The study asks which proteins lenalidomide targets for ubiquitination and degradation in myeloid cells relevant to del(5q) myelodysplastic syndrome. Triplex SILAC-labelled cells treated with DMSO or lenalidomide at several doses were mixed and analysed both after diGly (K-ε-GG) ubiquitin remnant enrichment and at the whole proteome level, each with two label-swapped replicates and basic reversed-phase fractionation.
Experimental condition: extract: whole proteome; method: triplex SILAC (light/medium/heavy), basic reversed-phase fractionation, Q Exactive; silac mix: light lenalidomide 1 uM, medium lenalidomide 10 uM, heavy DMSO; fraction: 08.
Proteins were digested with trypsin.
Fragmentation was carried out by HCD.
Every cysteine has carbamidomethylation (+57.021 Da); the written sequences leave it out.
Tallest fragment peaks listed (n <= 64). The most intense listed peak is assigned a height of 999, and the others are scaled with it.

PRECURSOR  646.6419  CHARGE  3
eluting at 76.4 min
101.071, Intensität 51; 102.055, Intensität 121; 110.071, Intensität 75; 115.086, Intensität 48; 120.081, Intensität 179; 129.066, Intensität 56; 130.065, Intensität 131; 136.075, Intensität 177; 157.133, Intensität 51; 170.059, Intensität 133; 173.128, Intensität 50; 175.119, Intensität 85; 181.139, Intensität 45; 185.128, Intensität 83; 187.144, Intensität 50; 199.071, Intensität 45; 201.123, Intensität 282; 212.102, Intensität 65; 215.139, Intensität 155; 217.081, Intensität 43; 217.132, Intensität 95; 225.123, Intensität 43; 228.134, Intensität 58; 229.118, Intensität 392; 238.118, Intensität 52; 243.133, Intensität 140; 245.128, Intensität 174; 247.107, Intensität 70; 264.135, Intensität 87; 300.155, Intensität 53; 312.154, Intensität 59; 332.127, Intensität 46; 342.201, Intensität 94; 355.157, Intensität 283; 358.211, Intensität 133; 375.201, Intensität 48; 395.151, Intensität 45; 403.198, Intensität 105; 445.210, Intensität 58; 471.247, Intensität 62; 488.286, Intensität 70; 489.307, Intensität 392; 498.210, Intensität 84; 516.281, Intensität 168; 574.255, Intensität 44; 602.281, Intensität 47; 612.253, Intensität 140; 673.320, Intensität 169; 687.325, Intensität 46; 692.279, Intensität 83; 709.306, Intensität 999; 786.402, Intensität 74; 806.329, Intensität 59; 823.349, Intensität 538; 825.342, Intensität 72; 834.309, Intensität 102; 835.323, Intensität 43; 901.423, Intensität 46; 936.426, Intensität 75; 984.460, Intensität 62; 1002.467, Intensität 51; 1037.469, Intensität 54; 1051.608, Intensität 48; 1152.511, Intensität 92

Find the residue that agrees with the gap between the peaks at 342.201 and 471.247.
The two peaks differ by 129.046; this matches glutamate (E), residue mass 129.043.

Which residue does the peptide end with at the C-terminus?
Residue: arginine (R).

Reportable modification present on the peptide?
Negative.

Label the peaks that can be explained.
{"175.119": "y1+", "498.210": "y3+", "612.253": "y4+", "709.306": "y5+", "355.157": "y5++", "823.349": "y6+", "936.426": "y7+", "1037.469": "y8+", "1152.511": "y9+", "229.118": "b2+", "342.201": "b3+", "471.247": "b4+", "602.281": "b5+", "673.320": "b6+", "786.402": "b7+", "901.423": "b8+", "1002.467": "b9+", "692.279": "y5-NH3+", "806.329": "y6-NH3+", "984.460": "b9-H2O+", "201.123": "a2+", "157.133": "int. AI-CO", "185.128": "int. AI", "187.144": "int. TL-CO", "199.071": "int. DT-H2O", "212.102": "int. NP", "215.139": "int. TL", "217.081": "int. DT", "225.123": "int. EL-H2O", "228.134": "int. LN", "243.133": "int. EL", "300.155": "int. AID", "332.127": "int. EMA", "445.210": "int. LEMA", "102.055": "immonium E", "136.075": "immonium Y"}

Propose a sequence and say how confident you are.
{"VELEMAIDTLNPNYCR": "very high"}

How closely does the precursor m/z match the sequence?
Calculated m/z 646.6414 implies an error of +0.8 ppm.

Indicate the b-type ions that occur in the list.
b2, b3, b4, b5, b6, b7, b8 and b9.

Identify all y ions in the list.
y1, y3, y4, y5, y6, y7, y8 and y9.

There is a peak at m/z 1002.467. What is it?
m/z 1002.467 is assigned as b9+, that is, the first 9 residues (VELEMAIDT), charge 1+.